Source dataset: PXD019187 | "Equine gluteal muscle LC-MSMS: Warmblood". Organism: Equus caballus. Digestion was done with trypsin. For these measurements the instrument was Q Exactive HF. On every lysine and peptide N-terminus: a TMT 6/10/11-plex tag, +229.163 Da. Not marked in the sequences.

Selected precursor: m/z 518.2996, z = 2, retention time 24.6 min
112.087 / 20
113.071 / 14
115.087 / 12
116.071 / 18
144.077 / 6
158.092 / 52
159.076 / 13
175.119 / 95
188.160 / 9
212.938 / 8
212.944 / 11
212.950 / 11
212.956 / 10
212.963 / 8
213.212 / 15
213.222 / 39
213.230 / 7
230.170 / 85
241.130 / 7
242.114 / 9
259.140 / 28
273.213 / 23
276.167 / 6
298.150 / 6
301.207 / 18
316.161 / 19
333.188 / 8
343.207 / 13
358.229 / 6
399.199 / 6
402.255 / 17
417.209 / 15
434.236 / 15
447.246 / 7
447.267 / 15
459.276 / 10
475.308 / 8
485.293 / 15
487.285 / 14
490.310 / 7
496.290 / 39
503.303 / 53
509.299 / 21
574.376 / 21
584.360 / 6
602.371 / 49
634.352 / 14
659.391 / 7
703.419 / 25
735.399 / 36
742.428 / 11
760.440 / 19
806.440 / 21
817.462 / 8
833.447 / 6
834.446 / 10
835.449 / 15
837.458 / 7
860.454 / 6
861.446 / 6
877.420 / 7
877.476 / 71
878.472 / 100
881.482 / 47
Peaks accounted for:
175.119,y1
276.167,y2
333.188,y3
434.236,y4
634.352,y6
735.399,y7
301.207,b1
402.255,b2
503.303,b3
602.371,b4
703.419,b5
760.440,b6
158.092,y1-17
259.140,y2-17
316.161,y3-17
417.209,y4-17
485.293,b3-18
584.360,b4-18
742.428,b6-18
273.213,a1
475.308,a3
574.376,a4
509.299,precursor-18^2
159.076,int TG
112.087,imm. R-17
230.170,cleaved tag
Peptide: ATTVTGTR
ID confidence: 99%
Other candidates: nothing close
PTMs: only the fixed ones | Formula: C40[13C]4H79N12[15N]O15 | Error: -7.4 ppm | Share of listed intensity explained: 53% | Backbone bonds with an ion: 7 of 7 | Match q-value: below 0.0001 | From protein: Plasminogen (PLG, P80010) | Protein positions: 22-29 | Taxon: Equus caballus | Neutral mass: 1034.585 Da